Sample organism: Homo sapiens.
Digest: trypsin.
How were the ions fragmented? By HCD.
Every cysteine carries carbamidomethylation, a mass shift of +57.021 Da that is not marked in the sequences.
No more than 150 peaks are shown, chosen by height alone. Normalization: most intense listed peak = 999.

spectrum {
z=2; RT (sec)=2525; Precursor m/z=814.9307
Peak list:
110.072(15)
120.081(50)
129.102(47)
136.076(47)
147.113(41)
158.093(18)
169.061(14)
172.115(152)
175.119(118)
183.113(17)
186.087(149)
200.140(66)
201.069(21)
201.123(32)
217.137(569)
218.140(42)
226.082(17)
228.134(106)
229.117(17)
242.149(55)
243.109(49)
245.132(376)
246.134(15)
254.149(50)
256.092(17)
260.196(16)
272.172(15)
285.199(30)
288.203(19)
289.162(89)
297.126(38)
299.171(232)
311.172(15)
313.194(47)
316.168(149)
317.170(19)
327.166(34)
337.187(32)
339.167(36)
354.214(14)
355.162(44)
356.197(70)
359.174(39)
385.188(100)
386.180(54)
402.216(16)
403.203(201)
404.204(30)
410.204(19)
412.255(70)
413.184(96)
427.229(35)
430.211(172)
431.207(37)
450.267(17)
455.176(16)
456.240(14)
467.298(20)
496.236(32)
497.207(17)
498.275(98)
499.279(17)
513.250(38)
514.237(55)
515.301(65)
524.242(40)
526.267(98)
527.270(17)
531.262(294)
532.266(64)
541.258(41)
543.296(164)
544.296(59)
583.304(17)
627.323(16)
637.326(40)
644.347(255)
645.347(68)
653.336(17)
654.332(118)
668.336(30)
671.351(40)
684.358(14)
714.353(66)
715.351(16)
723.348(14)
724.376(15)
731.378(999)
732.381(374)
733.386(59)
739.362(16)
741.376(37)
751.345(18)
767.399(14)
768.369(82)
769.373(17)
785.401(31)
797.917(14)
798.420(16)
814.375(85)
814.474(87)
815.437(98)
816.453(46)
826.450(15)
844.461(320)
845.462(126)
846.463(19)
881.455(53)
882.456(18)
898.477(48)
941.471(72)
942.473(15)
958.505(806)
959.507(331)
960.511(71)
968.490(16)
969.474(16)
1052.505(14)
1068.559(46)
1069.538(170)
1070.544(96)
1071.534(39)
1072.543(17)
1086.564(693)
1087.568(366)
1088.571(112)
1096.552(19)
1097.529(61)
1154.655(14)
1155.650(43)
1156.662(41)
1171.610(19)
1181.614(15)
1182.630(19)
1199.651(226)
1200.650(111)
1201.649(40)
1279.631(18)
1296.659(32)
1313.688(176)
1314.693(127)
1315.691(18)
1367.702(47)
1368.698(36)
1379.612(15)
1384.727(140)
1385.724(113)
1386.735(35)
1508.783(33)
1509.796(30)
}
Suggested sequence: MLANLQNISLQNNR
Confidence: very strong, 99%
Next best: none close
Elemental formula: C67H117N23O22S | Precursor error: +0.3 ppm | Order taken from the database: M1-L2
Fragment assignments: 158.09 [y1-NH3], 175.12 [y1], 183.11 [internal IS-H2O], 186.09 [internal AN], 200.14 [internal NL-CO], 201.12 [internal IS], 217.14 [a2], 218.14 [a2 isotope], 228.13 [internal NL], 242.15 [internal LQ], 243.11 [internal QN], 245.13 [b2], 246.13 [b2 isotope], 289.16 [y2], 299.17 [internal LAN], 316.17 [b3], 317.17 [b3 isotope], 386.18 [y3-NH3], 402.22 [a4], 403.20 [y3], 404.20 [y3 isotope], 412.26 [internal LANL], 413.18 [b4-NH3], 427.23 [internal ANLQ], 430.21 [b4], 513.25 [y4-H2O], 514.24 [y4-NH3], 515.30 [a5], 526.27 [b5-NH3], 527.27 [b5-NH3 isotope], 531.26 [y4], 532.27 [y4 isotope], 543.30 [b5], 544.30 [b5 isotope], 627.32 [y5-NH3], 644.35 [y5], 645.35 [y5 isotope], 653.34 [b6-H2O], 654.33 [b6-NH3], 671.35 [b6], 684.36 [y12-NH3^2+], 714.35 [y6-NH3], 715.35 [y6-NH3 isotope], 731.38 [y6], 732.38 [y6 isotope], 733.39 [y6 2nd isotope], 768.37 [b7-NH3], 769.37 [b7-NH3 isotope], 785.40 [b7], 826.45 [y7-H2O], 844.46 [y7], 845.46 [y7 isotope], 846.46 [y7 2nd isotope], 881.46 [b8-NH3], 882.46 [b8-NH3 isotope], 898.48 [b8], 941.47 [y8-NH3], 942.47 [y8-NH3 isotope], 958.51 [y8], 959.51 [y8 isotope], 960.51 [y8 2nd isotope], 968.49 [b9-NH3], 1068.56 [y9-H2O], 1069.54 [y9-NH3], 1070.54 [y9-NH3 isotope], 1086.56 [y9], 1087.57 [y9 isotope], 1088.57 [y9 2nd isotope], 1182.63 [y10-NH3], 1199.65 [y10], 1200.65 [y10 isotope], 1201.65 [y10 2nd isotope], 1296.66 [y11-NH3], 1313.69 [y11], 1314.69 [y11 isotope], 1315.69 [y11 2nd isotope], 1367.70 [y12-NH3], 1368.70 [y12-NH3 isotope], 1384.73 [y12], 1385.72 [y12 isotope], 1386.74 [y12 2nd isotope]